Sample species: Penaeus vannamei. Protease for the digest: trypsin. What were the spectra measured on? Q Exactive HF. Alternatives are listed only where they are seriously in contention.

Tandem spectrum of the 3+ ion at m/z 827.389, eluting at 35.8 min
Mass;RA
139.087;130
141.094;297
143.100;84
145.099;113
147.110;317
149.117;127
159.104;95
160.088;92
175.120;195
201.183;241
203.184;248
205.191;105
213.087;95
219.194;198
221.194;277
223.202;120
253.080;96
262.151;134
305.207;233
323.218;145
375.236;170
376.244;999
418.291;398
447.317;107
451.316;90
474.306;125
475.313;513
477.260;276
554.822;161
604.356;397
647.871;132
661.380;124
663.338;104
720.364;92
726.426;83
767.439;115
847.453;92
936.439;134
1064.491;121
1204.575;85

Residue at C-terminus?
Arginine (R).

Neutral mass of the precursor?
The expression (m/z − 1.00728) × 3 evaluates to 2479.145 Da.

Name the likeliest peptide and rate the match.
* (+304.21)-GDWGTDQPDGGNENC(+57.02)VVLSR [near certain, 99%]

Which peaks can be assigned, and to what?
y1	175.120
y2	262.151
y3	375.236
y4	474.306
b2	477.260
b3	663.338
b4	720.364
y7	847.453
b6	936.439
b7	1064.491
y11	1204.575

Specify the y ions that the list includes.
y1, y2, y3, y4, y7 and y11.